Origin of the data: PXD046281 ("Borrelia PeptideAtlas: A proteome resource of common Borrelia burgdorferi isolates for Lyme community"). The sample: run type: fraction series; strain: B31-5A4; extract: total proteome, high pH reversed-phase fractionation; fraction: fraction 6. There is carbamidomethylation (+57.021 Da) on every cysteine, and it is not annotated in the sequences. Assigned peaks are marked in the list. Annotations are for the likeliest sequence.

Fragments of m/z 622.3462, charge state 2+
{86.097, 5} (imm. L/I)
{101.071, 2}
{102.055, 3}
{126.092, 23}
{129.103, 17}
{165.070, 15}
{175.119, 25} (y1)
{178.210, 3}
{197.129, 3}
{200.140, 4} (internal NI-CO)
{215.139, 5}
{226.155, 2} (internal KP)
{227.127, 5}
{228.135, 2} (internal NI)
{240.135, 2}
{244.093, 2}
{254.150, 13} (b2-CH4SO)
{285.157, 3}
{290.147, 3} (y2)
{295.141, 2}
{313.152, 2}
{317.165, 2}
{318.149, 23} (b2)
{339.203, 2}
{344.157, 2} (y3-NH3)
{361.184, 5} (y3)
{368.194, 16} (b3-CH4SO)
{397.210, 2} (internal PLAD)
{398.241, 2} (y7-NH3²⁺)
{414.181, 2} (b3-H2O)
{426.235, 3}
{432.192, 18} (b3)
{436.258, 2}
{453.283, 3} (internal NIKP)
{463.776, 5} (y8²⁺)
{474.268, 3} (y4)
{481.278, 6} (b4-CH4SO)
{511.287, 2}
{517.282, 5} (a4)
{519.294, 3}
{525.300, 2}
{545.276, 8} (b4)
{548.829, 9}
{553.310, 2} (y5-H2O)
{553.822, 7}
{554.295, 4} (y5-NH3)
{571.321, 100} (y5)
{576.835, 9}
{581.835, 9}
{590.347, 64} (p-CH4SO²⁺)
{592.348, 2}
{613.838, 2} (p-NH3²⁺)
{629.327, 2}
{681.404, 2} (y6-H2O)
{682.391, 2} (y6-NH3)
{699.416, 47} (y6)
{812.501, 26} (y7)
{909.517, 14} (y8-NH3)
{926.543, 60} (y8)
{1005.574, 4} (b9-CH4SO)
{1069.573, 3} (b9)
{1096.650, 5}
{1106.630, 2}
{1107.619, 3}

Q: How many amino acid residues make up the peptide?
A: 10 residues in total.

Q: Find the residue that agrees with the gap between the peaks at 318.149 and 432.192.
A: Subtraction gives 114.043, which matches the residue mass of asparagine (N) (114.043).

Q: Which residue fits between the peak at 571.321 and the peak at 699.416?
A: The residue matching the gap of 128.095 is lysine (K), residue mass 128.095.

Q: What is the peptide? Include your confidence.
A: [Acetyl]-M[Oxidation]KNIKPLADR
Confidence: 0.95